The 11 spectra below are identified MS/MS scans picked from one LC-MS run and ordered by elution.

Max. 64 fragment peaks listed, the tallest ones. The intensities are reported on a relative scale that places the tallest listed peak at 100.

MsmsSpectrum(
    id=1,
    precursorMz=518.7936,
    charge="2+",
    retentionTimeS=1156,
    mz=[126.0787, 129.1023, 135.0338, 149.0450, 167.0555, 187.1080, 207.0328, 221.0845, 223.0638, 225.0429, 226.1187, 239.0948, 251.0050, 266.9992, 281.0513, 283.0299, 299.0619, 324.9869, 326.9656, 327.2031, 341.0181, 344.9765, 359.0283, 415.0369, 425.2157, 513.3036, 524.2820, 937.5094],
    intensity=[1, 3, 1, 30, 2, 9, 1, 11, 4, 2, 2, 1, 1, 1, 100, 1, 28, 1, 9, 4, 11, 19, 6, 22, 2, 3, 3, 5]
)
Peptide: VPQAQPTKPA
Confidence: 90%
Chemical formula: C46H77N13O14
What each peak is: 187.1080 = y2 | 513.3036 = y5 | 524.2820 = b5 | 937.5094 = y9

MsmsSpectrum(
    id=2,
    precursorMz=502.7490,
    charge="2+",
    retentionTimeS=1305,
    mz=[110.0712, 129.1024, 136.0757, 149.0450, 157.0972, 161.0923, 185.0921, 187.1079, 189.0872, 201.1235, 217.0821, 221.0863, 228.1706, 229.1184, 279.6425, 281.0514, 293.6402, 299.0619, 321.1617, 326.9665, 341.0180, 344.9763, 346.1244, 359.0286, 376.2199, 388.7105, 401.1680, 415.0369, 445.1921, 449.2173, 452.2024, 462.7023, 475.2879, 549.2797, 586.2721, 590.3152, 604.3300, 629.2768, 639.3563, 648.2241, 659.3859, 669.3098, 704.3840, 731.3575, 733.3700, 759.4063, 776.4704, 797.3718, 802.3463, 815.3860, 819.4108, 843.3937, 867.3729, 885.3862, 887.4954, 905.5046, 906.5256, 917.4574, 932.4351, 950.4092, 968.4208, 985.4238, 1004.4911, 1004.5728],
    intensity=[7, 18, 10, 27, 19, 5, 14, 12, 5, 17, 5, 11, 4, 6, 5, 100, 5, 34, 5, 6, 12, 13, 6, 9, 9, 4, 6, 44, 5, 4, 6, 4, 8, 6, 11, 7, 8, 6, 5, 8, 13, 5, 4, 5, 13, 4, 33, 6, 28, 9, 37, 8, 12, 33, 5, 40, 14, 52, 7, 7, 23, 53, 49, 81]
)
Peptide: SPSEEVKSAA
Confidence: 90%
Chemical formula: C41H69N11O18
What each peak is: 157.0972 = a2 | 161.0923 = y2 | 185.0921 = b2 | 376.2199 = y4 | 401.1680 = b4 | 449.2173 = b9-H2O 2+ | 475.2879 = y5 | 604.3300 = y6 | 629.2768 = b6 | 733.3700 = y7 | 917.4574 = y9 | 1004.4911 = prec

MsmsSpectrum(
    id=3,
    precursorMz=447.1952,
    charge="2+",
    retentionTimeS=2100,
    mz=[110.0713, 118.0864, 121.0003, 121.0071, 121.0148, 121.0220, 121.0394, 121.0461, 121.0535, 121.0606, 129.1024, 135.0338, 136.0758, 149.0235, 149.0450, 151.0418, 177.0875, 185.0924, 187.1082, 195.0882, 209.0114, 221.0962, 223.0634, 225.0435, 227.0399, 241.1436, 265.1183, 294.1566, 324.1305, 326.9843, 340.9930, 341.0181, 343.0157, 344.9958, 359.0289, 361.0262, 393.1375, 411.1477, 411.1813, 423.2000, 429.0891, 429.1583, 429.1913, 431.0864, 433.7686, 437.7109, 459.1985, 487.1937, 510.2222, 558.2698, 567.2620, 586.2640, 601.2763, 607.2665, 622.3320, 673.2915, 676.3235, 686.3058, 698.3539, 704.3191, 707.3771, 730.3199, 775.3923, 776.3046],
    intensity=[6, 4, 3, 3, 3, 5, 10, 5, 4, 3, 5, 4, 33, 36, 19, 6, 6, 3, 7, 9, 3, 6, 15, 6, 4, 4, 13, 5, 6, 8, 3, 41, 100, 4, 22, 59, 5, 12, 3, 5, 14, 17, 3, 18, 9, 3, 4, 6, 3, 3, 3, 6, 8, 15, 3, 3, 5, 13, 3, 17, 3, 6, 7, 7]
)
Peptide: YEGHVSCV
Confidence: 90%
Chemical formula: C38H56N10O13S
What each peak is: 110.0713 = imm(H) | 118.0864 = y1 | 136.0758 = imm(Y) | 221.0962 = y2 | 265.1183 = a2 | 459.1985 = a4 | 487.1937 = b4 | 558.2698 = a5 | 586.2640 = b5 | 601.2763 = y6 | 673.2915 = b6 | 730.3199 = y7 | 776.3046 = b7

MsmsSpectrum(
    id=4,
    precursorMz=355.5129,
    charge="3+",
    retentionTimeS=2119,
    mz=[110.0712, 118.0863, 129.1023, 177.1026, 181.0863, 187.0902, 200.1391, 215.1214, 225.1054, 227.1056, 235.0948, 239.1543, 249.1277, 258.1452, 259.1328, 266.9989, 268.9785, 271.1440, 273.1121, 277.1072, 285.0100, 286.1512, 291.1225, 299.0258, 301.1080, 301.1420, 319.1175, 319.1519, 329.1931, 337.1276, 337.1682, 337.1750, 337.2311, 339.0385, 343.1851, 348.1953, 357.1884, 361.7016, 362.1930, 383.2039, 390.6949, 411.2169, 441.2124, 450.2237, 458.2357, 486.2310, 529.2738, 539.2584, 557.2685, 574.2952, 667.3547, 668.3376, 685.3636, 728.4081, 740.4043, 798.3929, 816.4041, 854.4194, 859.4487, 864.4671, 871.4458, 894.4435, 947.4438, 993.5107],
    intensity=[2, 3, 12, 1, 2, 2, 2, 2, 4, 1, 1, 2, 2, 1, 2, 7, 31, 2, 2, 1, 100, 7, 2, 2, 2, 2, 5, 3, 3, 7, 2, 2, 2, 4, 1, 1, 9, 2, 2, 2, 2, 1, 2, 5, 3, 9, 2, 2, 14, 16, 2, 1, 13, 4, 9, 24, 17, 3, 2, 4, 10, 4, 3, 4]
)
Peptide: REAEAKMMV
Confidence: 99%
Chemical formula: C43H77N13O14S2
What each peak is: 118.0863 = y1 | 249.1277 = y2 | 286.1512 = b2 | 329.1931 = a3 | 343.1851 = b6 2+ | 357.1884 = b3 | 458.2357 = a4 | 486.2310 = b4 | 529.2738 = a5 | 539.2584 = b5-H2O | 557.2685 = b5 | 667.3547 = b6-H2O | 668.3376 = b6-NH3 | 685.3636 = b6 | 798.3929 = b7-H2O | 816.4041 = b7 | 947.4438 = b8

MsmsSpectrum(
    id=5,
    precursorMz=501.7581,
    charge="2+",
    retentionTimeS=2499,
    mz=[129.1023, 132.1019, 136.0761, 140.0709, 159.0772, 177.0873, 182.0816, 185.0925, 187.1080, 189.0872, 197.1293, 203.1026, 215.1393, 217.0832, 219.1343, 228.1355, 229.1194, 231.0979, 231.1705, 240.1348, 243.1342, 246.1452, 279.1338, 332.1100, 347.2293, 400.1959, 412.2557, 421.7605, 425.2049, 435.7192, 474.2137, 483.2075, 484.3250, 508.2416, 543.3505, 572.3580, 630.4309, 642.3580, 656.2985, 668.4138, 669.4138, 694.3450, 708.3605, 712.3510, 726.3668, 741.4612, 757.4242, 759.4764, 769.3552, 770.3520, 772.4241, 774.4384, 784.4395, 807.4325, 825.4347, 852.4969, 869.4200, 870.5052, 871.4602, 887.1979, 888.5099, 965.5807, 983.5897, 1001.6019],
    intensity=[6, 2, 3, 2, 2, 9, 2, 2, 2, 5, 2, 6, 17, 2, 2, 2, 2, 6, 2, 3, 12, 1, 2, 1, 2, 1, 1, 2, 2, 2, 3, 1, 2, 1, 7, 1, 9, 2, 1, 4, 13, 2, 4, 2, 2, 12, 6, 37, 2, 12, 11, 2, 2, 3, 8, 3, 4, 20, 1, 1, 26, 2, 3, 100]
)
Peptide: TENDPVSKI
Confidence: 85%
Close rivals: anything else (15%)
Chemical formula: C42H71N11O17
What each peak is: 132.1019 = y1 | 203.1026 = a2 | 215.1393 = y4-NH3 2+ | 231.0979 = b2 | 347.2293 = y3 | 543.3505 = y5 | 772.4241 = y7

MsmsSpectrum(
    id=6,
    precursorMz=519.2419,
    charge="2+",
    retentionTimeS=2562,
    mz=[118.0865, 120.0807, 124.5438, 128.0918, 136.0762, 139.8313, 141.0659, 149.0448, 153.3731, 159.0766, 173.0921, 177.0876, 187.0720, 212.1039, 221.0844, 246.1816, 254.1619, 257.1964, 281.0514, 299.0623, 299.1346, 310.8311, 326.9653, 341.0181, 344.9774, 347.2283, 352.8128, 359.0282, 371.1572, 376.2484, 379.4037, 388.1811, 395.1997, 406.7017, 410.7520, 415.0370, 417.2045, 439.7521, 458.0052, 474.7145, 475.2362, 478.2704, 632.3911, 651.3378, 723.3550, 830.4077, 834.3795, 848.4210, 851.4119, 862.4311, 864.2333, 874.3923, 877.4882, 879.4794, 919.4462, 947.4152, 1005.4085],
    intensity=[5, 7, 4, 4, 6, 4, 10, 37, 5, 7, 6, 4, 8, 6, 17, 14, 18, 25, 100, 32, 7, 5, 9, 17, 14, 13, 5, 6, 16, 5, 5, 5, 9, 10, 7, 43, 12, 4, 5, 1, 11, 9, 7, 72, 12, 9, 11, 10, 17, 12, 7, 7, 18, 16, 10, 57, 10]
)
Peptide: GEQNMMTKV
Confidence: 90%
Chemical formula: C41H72N12O15S2
What each peak is: 118.0865 = y1 | 159.0766 = a2 | 187.0720 = b2 | 246.1816 = y2 | 347.2283 = y3 | 417.2045 = y7-H2O 2+ | 478.2704 = y4 | 723.3550 = y6 | 834.3795 = y7-NH3 | 851.4119 = y7

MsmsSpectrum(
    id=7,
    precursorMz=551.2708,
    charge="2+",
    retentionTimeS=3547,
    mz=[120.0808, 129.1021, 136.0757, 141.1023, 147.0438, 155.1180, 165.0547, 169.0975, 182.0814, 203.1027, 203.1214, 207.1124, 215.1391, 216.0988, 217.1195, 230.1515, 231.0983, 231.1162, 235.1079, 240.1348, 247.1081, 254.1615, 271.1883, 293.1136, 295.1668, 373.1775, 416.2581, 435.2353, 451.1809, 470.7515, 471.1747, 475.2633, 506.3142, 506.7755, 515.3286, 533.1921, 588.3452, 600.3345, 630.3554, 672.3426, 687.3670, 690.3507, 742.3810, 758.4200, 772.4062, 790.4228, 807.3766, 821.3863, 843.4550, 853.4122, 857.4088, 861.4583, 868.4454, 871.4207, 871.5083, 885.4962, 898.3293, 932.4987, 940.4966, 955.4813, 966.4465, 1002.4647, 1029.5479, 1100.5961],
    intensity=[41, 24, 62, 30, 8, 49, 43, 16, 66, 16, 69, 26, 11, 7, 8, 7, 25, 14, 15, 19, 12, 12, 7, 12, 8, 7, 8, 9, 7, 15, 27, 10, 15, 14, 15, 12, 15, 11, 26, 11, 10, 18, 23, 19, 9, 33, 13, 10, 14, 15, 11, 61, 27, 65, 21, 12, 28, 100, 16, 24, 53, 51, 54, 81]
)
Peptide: VMETKSMLY
Confidence: 99%
Chemical formula: C48H80N10O15S2
What each peak is: 136.0757 = imm(Y) | 182.0814 = y1 | 203.1214 = a2 | 231.1162 = b2 | 295.1668 = y2 | 742.3810 = y6 | 807.3766 = b7 | 853.4122 = y7-H2O | 871.4207 = y7 | 1002.4647 = y8

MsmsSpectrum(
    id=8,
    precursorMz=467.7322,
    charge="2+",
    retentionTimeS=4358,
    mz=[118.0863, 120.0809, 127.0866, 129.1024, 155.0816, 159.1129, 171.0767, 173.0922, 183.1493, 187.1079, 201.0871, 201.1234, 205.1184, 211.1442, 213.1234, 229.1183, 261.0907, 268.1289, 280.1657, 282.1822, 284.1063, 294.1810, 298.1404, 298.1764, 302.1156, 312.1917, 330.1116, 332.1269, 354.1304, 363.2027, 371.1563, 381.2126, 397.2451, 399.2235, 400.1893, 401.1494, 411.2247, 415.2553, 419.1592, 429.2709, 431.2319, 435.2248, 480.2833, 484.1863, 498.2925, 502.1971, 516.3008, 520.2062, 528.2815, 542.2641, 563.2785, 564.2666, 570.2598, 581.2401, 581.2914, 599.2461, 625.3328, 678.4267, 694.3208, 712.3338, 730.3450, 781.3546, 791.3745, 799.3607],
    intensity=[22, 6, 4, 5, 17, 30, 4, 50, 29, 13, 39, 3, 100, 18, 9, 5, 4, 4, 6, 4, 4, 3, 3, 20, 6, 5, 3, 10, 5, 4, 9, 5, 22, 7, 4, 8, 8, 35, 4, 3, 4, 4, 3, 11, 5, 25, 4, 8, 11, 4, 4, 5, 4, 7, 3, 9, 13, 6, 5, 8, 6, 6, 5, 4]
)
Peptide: AEMSTPLSV
Confidence: 99%
Chemical formula: C39H67N9O15S
What each peak is: 118.0863 = y1 | 173.0922 = a2 | 183.1493 = PL-CO internal | 187.1079 = y2-H2O | 201.0871 = b2 | 201.1234 = LS internal | 205.1184 = y2 | 211.1442 = PL internal | 261.0907 = EM internal | 280.1657 = PLS-H2O internal | 294.1810 = TPL-H2O internal | 298.1764 = PLS internal | 312.1917 = TPL internal | 332.1269 = b3 | 397.2451 = y4-H2O | 399.2235 = STPL internal | 401.1494 = b4-H2O | 415.2553 = y4 | 419.1592 = b4 | 498.2925 = y5-H2O | 502.1971 = b5-H2O | 516.3008 = y5 | 520.2062 = b5 | 599.2461 = b6-H2O | 712.3338 = b7-H2O | 730.3450 = b7 | 799.3607 = b8-H2O

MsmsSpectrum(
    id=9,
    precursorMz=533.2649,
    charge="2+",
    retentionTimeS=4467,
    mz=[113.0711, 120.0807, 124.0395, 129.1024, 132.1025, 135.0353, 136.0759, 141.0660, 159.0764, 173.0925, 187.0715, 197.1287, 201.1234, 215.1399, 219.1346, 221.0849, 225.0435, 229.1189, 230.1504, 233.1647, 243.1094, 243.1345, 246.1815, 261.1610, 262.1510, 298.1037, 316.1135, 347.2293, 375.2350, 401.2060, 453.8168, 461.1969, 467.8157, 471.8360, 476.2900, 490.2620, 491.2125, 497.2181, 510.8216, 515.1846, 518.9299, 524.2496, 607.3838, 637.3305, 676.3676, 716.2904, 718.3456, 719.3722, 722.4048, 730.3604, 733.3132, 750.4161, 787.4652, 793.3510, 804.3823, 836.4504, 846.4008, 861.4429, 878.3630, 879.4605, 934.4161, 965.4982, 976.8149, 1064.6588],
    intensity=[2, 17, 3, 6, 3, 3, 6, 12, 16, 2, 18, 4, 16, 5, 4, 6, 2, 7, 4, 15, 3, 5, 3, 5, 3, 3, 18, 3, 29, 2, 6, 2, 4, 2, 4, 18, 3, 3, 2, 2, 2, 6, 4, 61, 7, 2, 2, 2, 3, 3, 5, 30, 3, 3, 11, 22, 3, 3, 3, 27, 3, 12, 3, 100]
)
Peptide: GEEIFDSRI
Confidence: 99%
Chemical formula: C46H72N12O17
What each peak is: 120.0807 = imm(F) | 132.1025 = y1 | 159.0764 = a2 | 187.0715 = b2 | 215.1399 = EI-CO internal | 233.1647 = IF-CO internal | 243.1345 = EI internal | 261.1610 = IF internal | 298.1037 = b3-H2O | 316.1135 = b3 | 375.2350 = y3 | 490.2620 = y4 | 637.3305 = y5 | 750.4161 = y6 | 861.4429 = y7-H2O | 879.4605 = y7 | 934.4161 = b8
Probably mixed in: VENDFLTKV (2+, m/z 532.79): 229.1189 = b2 | 246.1815 = y2 | 347.2293 = y3 | 607.3838 = y5 | 718.3456 = b6 | 722.4048 = y6 | 836.4504 = y7 | 965.4982 = y8

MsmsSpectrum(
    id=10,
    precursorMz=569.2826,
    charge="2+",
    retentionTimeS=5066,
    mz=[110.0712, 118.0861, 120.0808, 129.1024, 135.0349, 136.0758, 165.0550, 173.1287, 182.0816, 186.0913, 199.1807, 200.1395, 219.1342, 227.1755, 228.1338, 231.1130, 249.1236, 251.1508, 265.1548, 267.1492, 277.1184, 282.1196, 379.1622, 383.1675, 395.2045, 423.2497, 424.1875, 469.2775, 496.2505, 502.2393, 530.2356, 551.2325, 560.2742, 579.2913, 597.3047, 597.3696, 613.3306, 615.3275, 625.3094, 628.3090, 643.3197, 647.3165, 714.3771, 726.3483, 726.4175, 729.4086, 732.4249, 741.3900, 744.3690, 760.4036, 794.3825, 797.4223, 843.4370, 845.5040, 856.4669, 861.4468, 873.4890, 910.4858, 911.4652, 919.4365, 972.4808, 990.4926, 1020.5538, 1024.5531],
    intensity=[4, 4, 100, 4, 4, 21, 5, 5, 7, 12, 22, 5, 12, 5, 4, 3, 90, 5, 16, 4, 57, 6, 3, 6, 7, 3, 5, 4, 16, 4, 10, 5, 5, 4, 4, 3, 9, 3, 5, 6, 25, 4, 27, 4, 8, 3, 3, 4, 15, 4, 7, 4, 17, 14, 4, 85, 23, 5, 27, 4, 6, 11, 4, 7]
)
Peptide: FEFTGSHLTV
Confidence: 99%
Chemical formula: C53H76N12O16
What each peak is: 110.0712 = imm(H) | 118.0861 = y1 | 120.0808 = imm(F) | 219.1342 = y2 | 249.1236 = a2 | 251.1508 = HL internal | 277.1184 = b2 | 282.1196 = GSH internal | 383.1675 = TGSH internal | 395.2045 = GSHL internal | 424.1875 = b3 | 469.2775 = y4 | 560.2742 = prec-H2O 2+ | 613.3306 = y6 | 714.3771 = y7 | 843.4370 = y8-H2O | 861.4468 = y8 | 919.4365 = b8 | 972.4808 = y9-H2O | 990.4926 = y9
Probably mixed in: ILNKQEFFV (2+, m/z 569.32): 227.1755 = b2 | 265.1548 = y2 | 597.3696 = b5 | 726.4175 = b6 | 797.4223 = y6 | 873.4890 = b7 | 911.4652 = y7 | 1020.5538 = b8 | 1024.5531 = y8

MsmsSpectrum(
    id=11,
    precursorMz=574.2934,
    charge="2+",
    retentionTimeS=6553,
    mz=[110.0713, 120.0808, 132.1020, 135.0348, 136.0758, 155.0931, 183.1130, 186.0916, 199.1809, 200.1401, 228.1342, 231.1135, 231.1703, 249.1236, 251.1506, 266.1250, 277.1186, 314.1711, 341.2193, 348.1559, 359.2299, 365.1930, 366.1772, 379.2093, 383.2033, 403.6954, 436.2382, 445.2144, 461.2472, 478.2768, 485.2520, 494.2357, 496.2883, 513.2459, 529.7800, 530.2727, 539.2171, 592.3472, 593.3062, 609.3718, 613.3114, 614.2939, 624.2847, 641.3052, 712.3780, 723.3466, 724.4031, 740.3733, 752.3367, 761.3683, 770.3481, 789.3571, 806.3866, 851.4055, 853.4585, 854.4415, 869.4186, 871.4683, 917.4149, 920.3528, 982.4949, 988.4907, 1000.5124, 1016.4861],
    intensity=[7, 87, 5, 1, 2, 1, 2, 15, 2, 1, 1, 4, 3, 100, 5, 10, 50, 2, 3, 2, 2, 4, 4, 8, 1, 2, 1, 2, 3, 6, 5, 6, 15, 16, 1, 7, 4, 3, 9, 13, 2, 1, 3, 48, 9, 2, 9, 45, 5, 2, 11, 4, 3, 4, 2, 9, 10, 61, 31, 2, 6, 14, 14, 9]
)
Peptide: FEFDIHQVI
Confidence: 99%
Chemical formula: C55H78N12O15
What each peak is: 110.0713 = imm(H) | 120.0808 = imm(F) | 132.1020 = y1 | 200.1401 = QV-CO internal | 228.1342 = QV internal | 231.1703 = y2 | 249.1236 = a2 | 251.1506 = IH internal | 266.1250 = HQ internal | 277.1186 = b2 | 341.2193 = y3-H2O | 359.2299 = y3 | 365.1930 = HQV internal | 366.1772 = DIH internal | 379.2093 = IHQ internal | 436.2382 = y7 2+ | 478.2768 = y4-H2O | 494.2357 = DIHQ internal | 496.2883 = y4 | 513.2459 = FDIH internal | 539.2171 = b4 | 592.3472 = y5-NH3 | 609.3718 = y5 | 724.4031 = y6 | 789.3571 = b6 | 853.4585 = y7-H2O | 854.4415 = y7-NH3 | 871.4683 = y7 | 917.4149 = b7 | 982.4949 = y8-H2O | 988.4907 = a8 | 1000.5124 = y8 | 1016.4861 = b8

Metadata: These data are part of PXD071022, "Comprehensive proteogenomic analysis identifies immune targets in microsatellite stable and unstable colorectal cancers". The sample originates from Homo sapiens. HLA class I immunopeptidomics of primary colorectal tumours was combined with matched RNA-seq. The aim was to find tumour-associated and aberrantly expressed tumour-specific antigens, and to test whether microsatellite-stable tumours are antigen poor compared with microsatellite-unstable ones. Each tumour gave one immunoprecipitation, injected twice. The peptides under study were measured in the absence of a protease digestion step. Acquired on Orbitrap Ascend.